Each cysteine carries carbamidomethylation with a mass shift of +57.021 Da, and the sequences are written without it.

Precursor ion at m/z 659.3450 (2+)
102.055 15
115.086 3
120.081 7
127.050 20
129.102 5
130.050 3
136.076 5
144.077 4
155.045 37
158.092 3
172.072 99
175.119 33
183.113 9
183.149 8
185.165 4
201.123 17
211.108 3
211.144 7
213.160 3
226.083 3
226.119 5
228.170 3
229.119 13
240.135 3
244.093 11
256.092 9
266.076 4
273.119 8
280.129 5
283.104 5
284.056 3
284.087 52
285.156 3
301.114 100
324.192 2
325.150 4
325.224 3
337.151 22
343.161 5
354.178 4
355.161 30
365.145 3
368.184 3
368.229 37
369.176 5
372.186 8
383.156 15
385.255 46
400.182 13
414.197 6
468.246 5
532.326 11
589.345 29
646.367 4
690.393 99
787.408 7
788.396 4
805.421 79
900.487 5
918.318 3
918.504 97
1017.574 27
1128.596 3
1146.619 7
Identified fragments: 175.12 -> y1; 385.26 -> y3; 532.33 -> y4; 589.35 -> y5; 690.39 -> y6; 805.42 -> y7; 918.50 -> y8; 1017.57 -> y9; 1146.62 -> y10; 172.07 -> b2; 301.11 -> b3; 400.18 -> b4; 158.09 -> y1-NH3; 368.23 -> y3-NH3; 787.41 -> y7-H2O; 788.40 -> y7-NH3; 900.49 -> y8-H2O; 1128.60 -> y10-H2O; 155.05 -> b2-NH3; 283.10 -> b3-H2O; 284.09 -> b3-NH3; 383.16 -> b4-NH3; 144.08 -> a2; 273.12 -> a3; 372.19 -> a4; 183.15 -> internal PI-CO; 185.17 -> internal VL-CO; 201.12 -> internal EV-CO; 211.11 -> internal EV-H2O; 211.14 -> internal PI; 213.16 -> internal VL; 226.08 -> internal NE-H2O; 229.12 -> internal EV; 244.09 -> internal NE; 325.15 -> internal NEV-H2O; 343.16 -> internal NEV; 102.06 -> imm. E; 120.08 -> imm. F
Candidates:
1. GNEVLDTGFPIR	0.99
Mods: none
Error: +2.3 ppm
Cleavages seen: 9 of 11
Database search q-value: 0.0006
From protein: ATP synthase subunit beta (F6KMX5)
Measured neutral mass: 1316.675 Da
Order taken from the database: G1-N2, P10-I11

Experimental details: The sample was digested using trypsin. Mass spectrometer Q Exactive Plus, fragmentation HCD.